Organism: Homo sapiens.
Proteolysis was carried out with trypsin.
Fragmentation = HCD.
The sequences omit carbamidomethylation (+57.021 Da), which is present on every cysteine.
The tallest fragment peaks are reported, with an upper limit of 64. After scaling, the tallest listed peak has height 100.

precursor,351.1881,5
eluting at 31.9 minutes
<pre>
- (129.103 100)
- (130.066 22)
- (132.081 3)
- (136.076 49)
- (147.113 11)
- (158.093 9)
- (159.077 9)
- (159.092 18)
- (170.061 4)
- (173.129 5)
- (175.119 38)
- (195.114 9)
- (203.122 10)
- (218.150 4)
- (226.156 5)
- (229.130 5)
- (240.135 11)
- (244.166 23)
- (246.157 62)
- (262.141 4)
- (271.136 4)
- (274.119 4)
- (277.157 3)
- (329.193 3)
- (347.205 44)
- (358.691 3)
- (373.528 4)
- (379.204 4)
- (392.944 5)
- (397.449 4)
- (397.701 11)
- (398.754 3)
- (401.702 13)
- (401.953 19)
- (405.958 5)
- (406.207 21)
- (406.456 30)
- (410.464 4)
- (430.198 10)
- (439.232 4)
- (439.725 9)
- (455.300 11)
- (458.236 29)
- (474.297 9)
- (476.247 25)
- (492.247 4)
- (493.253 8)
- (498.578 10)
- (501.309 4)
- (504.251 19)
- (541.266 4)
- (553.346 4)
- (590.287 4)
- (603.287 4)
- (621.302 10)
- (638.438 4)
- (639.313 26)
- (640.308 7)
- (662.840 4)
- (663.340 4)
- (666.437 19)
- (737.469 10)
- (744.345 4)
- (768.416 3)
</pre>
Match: IKGEKDWQKYETAR - 99%
PTMs: none
Precursor error: +2.2 ppm
Share of listed intensity explained: 46%
Cleavages seen: 9 of 13
Protein: DNA topoisomerase 1 (TOP1, P11387)
Assignments: 175.12 = y1, 246.16 = y2, 347.21 = y3, 476.25 = y4, 639.31 = y5, 541.27 = y8++, 662.84 = y10++, 504.25 = y12+++, 493.25 = b8++, 158.09 = y1-NH3, 229.13 = y2-NH3, 329.19 = y3-H2O, 458.24 = y4-H2O, 621.30 = y5-H2O, 439.23 = y7-H2O++, 439.73 = y7-NH3++, 430.20 = internal GEKD, 136.08 = immonium Y, 159.09 = immonium W, 663.34 = y10++ M+1